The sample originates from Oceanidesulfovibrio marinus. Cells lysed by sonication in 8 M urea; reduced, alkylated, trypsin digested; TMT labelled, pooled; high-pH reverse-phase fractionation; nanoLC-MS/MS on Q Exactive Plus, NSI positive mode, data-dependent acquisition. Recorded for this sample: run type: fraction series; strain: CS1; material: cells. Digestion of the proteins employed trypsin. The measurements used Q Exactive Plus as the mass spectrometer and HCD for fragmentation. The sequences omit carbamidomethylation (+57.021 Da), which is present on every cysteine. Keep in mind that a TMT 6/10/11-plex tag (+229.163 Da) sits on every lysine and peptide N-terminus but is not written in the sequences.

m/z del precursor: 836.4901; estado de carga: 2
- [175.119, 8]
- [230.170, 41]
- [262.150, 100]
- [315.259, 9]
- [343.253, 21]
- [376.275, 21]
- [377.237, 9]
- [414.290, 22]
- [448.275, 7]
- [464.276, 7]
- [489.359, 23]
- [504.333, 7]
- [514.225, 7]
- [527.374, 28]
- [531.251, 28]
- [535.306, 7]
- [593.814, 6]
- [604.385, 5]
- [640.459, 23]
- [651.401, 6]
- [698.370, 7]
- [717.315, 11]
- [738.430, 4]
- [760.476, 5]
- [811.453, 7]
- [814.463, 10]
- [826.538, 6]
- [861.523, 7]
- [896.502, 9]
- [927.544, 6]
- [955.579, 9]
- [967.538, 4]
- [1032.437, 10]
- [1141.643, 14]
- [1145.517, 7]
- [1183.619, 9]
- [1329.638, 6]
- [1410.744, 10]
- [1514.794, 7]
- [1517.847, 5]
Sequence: FASYITGVDIK
Assignment confidence: near certain
Modifications: only the fixed ones; Formula: C73[13C]8H128N14[15N]2O21; Calculated monoisotopic mass: 1670.9649 Da; Mass error: +0.4 ppm; Intensity explained: 27%; Precursor neutral mass: 1670.966 Da
Identified fragments:
230.17 tag ion
376.28 y1
377.24 b1
448.28 b2
489.36 y2
535.31 b3
604.39 y3
698.37 b4
760.48 y5
811.45 b5
861.52 y6
1183.62 b9
Looks chimeric with: GLGGNSVISDGVIAAAGTSFQK, charge 3, m/z 836.47; its peaks: y2 504.33, y3 651.40, y4 738.43, b7 814.46, y6 896.50, b8 927.54, y7 967.54